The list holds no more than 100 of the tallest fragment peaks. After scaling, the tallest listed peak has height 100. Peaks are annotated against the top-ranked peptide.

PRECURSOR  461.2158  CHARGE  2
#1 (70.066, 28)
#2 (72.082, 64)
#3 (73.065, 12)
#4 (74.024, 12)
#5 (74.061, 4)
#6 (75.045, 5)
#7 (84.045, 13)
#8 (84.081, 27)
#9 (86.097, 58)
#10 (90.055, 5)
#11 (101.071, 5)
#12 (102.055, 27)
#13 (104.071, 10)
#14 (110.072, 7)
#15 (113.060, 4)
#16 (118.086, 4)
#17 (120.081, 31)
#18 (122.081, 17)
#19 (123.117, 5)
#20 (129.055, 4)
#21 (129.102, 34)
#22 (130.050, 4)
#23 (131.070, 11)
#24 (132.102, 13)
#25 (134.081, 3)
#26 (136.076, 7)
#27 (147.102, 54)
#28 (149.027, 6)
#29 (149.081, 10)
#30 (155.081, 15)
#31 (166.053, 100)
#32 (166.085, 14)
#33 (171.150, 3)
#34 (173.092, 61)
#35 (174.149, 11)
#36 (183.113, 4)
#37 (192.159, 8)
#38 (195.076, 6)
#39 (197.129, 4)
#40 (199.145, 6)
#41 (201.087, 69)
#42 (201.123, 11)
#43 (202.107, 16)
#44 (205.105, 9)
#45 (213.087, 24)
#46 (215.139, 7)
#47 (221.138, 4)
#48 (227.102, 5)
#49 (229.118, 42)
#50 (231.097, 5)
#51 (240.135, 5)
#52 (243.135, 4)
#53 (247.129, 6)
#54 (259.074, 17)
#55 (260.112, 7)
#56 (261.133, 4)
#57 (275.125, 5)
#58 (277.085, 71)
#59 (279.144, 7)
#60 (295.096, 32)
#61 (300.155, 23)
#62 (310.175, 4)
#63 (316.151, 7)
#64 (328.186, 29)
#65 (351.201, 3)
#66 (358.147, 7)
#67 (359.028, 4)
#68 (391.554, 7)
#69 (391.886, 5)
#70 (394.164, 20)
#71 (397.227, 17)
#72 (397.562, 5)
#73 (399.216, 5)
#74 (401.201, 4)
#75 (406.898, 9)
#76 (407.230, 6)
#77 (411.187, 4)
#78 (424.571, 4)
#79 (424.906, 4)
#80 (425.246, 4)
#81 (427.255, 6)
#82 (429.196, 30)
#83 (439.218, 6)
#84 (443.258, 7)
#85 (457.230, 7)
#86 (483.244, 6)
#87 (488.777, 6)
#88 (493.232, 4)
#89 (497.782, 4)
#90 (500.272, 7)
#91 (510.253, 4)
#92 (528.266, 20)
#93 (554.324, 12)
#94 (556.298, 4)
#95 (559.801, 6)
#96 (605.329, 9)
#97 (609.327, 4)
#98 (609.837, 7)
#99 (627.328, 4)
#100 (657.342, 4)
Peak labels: 166.053: y1 +M(ox), 295.096: y2 +E, 394.164: y3 +V, 493.232: y4 +V, 201.087: b2 +AE, 300.155: b3 +V, 429.196: b4 +E, 528.266: b5 +V, 627.328: b6 +V, 231.097: y2-CH4SO, 277.085: y2-H2O, 657.342: y6-CH4SO, 411.187: b4-H2O, 510.253: b5-H2O, 609.327: b6-H2O, 173.092: a2, 401.201: a4, 500.272: a5, 310.175: int(VEV-H2O), 328.186: int(VEV), 427.255: int(VEVV), 457.230: int(EVEV), 72.082: V immonium, 84.045: E-H2O immonium, 102.055: E immonium
Possible sequences:
  AEVEVVEM(ox) (firm)
Modified residues: oxidation on M8 | Share of listed intensity explained: 44% | Bonds covered: 6 of 7 | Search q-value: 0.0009

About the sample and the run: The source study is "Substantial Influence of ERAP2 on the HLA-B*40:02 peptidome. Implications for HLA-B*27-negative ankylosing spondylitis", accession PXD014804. Origin (species): Homo sapiens. Was there a digestion step? No, the peptides were measured without protease treatment. The instrument was Q Exactive, and the fragmentation method was HCD.